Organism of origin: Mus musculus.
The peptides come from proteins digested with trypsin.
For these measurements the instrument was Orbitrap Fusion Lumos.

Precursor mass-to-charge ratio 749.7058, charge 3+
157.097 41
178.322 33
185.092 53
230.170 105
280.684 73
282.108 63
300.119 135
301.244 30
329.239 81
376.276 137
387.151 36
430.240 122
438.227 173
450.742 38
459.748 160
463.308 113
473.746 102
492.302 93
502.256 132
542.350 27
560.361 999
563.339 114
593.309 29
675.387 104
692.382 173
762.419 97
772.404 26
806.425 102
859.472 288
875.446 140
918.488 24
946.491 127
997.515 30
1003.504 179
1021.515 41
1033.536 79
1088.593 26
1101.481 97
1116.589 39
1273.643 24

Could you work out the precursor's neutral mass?
Computed: 2246.096 Da. Method: (m/z − 1.00728) × 3.

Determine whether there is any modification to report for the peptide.
Yes. Modification list: a TMT 6/10/11-plex tag on the N-terminus, phosphorylation on S6 and a TMT 6/10/11-plex tag on K17.

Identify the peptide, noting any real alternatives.
(tmt)-VYAENS(ph)AGLSSPSDPSK(tmt)
P(correct): 99%

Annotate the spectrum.
mz,ion
376.276,y1
463.308,y2
560.361,y3
280.684,y3^2
675.387,y4
762.419,y5
859.472,y6
430.240,y6^2
1033.536,y8
329.239,b1
492.302,b2
563.339,b3
692.382,b4
806.425,b5
1101.481,b8
542.350,y3-18
875.446,b6-98
1003.504,b8-98
1116.589,b9-98
301.244,a1
157.097,int. SP-28
185.092,int. SP
282.108,int. PSD-18
300.119,int. PSD
387.151,int. SPSD
230.170,whole tag

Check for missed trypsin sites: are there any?
There are none.

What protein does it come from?
Titin (Ttn, A2ASS6), residues 29620 to 29636.

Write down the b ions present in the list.
b1, b2, b3, b4, b5 and b8.